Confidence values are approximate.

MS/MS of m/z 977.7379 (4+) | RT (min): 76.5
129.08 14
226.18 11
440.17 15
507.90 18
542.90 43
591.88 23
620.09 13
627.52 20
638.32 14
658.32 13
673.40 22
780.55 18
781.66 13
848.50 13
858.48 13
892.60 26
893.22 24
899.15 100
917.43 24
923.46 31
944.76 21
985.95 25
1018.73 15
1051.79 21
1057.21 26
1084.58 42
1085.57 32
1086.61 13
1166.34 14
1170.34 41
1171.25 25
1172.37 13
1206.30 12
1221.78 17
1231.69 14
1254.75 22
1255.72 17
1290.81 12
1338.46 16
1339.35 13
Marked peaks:
673.40,y6
858.48,y8
1084.58,y10
542.90,y10²⁺
1231.69,y11
944.76,y17²⁺
1057.21,y19²⁺
1170.34,y21²⁺
780.55,y21³⁺
1338.46,y25²⁺
892.60,y25³⁺
658.32,b7
1254.75,b36³⁺
129.08,y1-H2O
1085.57,y10 13C
Assignment: AFPPCAAPTPIS[+79.9663]PPAAPEPKPTVEETFPEGKPLTNTK [weak, 50%] / AFPPCAAPT[+79.9663]PISPPAAPEPKPTVEETFPEGKPLTNTK [very weak, 30%] / another sequence or form [very weak, 20%]
Precursor neutral mass: 3906.922 Da

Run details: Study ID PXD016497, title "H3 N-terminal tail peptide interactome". This sample is of Xenopus laevis origin. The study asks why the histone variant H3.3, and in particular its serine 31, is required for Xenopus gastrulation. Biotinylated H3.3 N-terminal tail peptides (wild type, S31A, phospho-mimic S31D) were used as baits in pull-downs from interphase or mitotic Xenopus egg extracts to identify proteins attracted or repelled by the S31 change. Recorded for this sample: material: egg extract; extract: biotinylated H3.3 N-terminal tail peptide pull-down, streptavidin beads. The peptides come from proteins digested with trypsin. MS instrument: Orbitrap Fusion | fragmentation: HCD. Expect fragment mass errors of up to 0.5 m/z.